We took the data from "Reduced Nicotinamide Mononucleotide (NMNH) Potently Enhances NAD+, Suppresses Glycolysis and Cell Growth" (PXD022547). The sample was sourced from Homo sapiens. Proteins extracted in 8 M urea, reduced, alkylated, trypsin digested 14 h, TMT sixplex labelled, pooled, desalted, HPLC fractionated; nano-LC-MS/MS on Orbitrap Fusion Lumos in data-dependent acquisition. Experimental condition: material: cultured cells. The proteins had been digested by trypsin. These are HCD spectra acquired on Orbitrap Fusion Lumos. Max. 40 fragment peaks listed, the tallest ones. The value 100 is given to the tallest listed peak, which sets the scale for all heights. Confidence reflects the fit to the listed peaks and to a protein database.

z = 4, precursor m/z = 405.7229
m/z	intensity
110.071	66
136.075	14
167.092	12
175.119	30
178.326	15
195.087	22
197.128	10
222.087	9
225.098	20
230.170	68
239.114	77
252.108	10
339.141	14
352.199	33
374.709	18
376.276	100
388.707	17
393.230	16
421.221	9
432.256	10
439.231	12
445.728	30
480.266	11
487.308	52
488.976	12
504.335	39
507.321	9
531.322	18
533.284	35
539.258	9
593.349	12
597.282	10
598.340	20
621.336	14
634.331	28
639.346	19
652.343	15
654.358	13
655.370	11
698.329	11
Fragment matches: immonium H = 110.071, int(SH) = 225.098, cleaved tag = 230.170, b2+ = 239.114, int(HN) = 252.108, int(SHN) = 339.141, b3+ = 352.199, y1+ = 376.276, b7++ = 388.707, b4-H2O+ = 421.221, b4+ = 439.231, b8++ = 445.728, y2-NH3+ = 487.308, y2+ = 504.335, b6-H2O+ = 621.336, b6+ = 639.346
Top hit: THLSLSHNPEQK(tmt) (near certain, 99%)
PTMs: a TMT 6/10/11-plex tag on K12; Formula: C67[13C]4H115N20[15N]O22; Mass error: -0.3 ppm; Backbone bonds with an ion: 8 of 11; From protein: C-1-tetrahydrofolate synthase, cytoplasmic (MTHFD1, P11586); Neutral mass: 1618.862 Da; Residues whose order the peaks leave open: T1-H2, L5-S6, P9-E10